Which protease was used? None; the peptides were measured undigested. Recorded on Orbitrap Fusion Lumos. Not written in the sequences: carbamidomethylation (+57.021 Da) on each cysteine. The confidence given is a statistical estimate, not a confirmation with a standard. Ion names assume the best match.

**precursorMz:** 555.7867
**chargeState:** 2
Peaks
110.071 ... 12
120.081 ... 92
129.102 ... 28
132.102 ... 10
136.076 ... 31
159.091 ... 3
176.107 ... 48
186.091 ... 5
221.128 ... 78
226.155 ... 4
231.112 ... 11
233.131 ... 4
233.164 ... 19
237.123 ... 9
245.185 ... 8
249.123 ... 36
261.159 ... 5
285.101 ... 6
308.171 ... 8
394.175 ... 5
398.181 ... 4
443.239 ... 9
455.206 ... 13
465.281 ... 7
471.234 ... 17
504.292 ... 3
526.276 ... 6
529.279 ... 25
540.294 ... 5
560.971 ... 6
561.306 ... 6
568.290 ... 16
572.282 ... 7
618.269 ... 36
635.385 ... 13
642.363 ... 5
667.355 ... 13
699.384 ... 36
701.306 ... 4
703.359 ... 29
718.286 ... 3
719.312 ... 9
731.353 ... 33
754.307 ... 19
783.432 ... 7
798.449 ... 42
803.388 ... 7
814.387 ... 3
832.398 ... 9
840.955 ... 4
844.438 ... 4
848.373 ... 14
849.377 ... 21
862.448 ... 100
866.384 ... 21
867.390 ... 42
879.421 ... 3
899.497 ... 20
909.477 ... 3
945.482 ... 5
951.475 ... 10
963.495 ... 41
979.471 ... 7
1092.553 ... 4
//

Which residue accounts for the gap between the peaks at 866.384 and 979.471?
Gap of 113.087 observed, consistent with residue mass 113.084 for leucine or isoleucine (L/I).

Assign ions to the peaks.
y7: 862.45
imm. F: 120.08
a2: 221.13
y7-CH4SO: 798.45
y8: 963.50
y6: 699.38
b2: 249.12
imm. Y: 136.08
y4: 529.28
b7: 866.38
y8-CH4SO: 899.50
internal YGLH: 471.23
b7-H2O: 848.37
internal GLHM(ox): 455.21
y6-CH4SO: 635.39
imm. H: 110.07
b2-H2O: 231.11
a8: 951.48
y1: 132.10
y2: 245.19
internal GLH: 308.17
y4-CH4SO: 465.28
b8: 979.47
internal HM(ox): 285.10
b3-H2O: 394.18
y8-H2O: 945.48
y5: 642.36

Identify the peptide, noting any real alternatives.
FTYGLHM(ox)IL (high)

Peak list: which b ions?
b2, b7 and b8.

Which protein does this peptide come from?
V-type proton ATPase subunit S1 (ATP6AP1, Q15904, Homo sapiens), residues 440 to 448.

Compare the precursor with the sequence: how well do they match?
Since the calculated m/z is 555.7863, the error works out to +0.8 ppm.

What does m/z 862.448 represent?
You are looking at y7 at m/z 862.448, which corresponds to the last 7 residues (YGLHMIL), charge 1+.